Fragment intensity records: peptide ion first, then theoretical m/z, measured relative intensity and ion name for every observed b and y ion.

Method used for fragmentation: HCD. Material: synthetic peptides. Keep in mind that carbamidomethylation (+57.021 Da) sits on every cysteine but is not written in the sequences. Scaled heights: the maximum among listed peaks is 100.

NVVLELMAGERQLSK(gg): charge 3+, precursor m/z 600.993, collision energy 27
mz 214.119 abund 93 b2
mz 261.156 abund 45 y1
mz 313.187 abund 40 b3
mz 348.188 abund 50 y2
mz 426.271 abund 5 b4
mz 461.272 abund 9 y3
mz 501.770 abund 8 y8^2+
mz 555.314 abund 4 b5
mz 567.290 abund 13 y9^2+
mz 606.824 abund 4 b11^2+
mz 623.832 abund 20 y10^2+
mz 688.354 abund 37 y11^2+
mz 744.896 abund 59 y12^2+
mz 794.430 abund 100 y13^2+
mz 843.964 abund 5 y14^2+
mz 874.474 abund 6 y6
mz 931.496 abund 55 y7
mz 1002.533 abund 47 y8
mz 1133.573 abund 31 y9
mz 1246.657 abund 10 y10
mz 1375.700 abund 4 y11

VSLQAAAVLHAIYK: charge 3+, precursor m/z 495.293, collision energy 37
mz 147.113 abund 52 y1
mz 187.108 abund 64 b2
mz 310.176 abund 76 y2
mz 316.182 abund 16 y5^2+
mz 422.258 abund 18 y7^2+
mz 423.260 abund 25 y3
mz 457.777 abund 22 y8^2+
mz 493.295 abund 22 y9^2+
mz 494.297 abund 60 y4
mz 528.814 abund 10 y10^2+
mz 570.325 abund 7 b6
mz 631.356 abund 100 y5
mz 744.440 abund 100 y6
mz 843.509 abund 51 y7
mz 914.546 abund 63 y8
mz 985.583 abund 61 y9
mz 1056.620 abund 46 y10
mz 1184.679 abund 9 y11

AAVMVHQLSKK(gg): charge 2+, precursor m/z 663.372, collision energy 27
mz 242.150 abund 51 b3
mz 261.156 abund 71 y1
mz 373.190 abund 34 b4
mz 389.251 abund 17 y2
mz 427.746 abund 31 y6^2+
mz 476.283 abund 37 y3
mz 542.800 abund 41 y8^2+
mz 589.367 abund 31 y4
mz 592.334 abund 36 y9^2+
mz 609.318 abund 27 b6
mz 627.853 abund 18 y10^2+
mz 717.425 abund 32 y5
mz 737.376 abund 29 b7
mz 850.460 abund 27 b8
mz 854.484 abund 100 y6
mz 937.492 abund 27 b9
mz 953.553 abund 43 y7
mz 1065.587 abund 38 b10
mz 1084.593 abund 36 y8

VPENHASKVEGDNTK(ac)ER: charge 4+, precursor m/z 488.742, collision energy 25
mz 288.161 abund 2 y4^2+
mz 304.162 abund 6 y2
mz 345.182 abund 1 y5^2+
mz 421.870 abund 1 b12^3+
mz 459.885 abund 2 b13^3+
mz 474.267 abund 9 y3
mz 575.315 abund 4 y4
mz 585.947 abund 5 y15^3+
mz 618.298 abund 100 y16^3+
mz 632.302 abund 3 b12^2+
mz 652.826 abund 2 y11^2+
mz 688.344 abund 3 y12^2+
mz 689.323 abund 4 b13^2+
mz 739.847 abund 3 b14^2+
mz 861.406 abund 1 y7

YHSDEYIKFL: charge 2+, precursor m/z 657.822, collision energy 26
mz 132.102 abund 6 y1
mz 279.170 abund 54 y2
mz 301.130 abund 85 b2
mz 388.162 abund 10 b3
mz 407.265 abund 32 y3
mz 503.188 abund 9 b4
mz 576.290 abund 28 y9^2+
mz 592.275 abund 50 b9^2+
mz 632.231 abund 14 b5
mz 795.294 abund 41 b6
mz 908.378 abund 100 b7
mz 1014.514 abund 57 y8
mz 1036.473 abund 40 b8

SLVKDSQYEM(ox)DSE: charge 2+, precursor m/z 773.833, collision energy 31
mz 148.060 abund 65 y1
mz 201.123 abund 100 b2
mz 235.092 abund 54 y2
mz 300.192 abund 22 b3
mz 428.287 abund 5 b4
mz 497.155 abund 32 y4
mz 543.314 abund 27 b5
mz 626.197 abund 8 y5
mz 630.346 abund 18 b6
mz 700.306 abund 8 b12^2+
mz 758.404 abund 49 b7
mz 789.261 abund 9 y6
mz 921.468 abund 40 b8
mz 1050.510 abund 37 b9
mz 1197.546 abund 9 b10
mz 1247.473 abund 17 y10
mz 1312.573 abund 13 b11
mz 1346.542 abund 13 y11

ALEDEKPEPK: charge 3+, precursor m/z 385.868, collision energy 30
mz 147.113 abund 16 y1
mz 185.128 abund 16 b2
mz 235.634 abund 3 y4^2+
mz 244.166 abund 100 y2
mz 364.203 abund 5 y6^2+
mz 421.716 abund 15 y7^2+
mz 470.261 abund 41 y4
mz 486.238 abund 19 y8^2+
mz 542.780 abund 11 y9^2+
mz 598.356 abund 15 y5
mz 727.398 abund 12 y6
mz 842.425 abund 16 y7
mz 971.468 abund 8 y8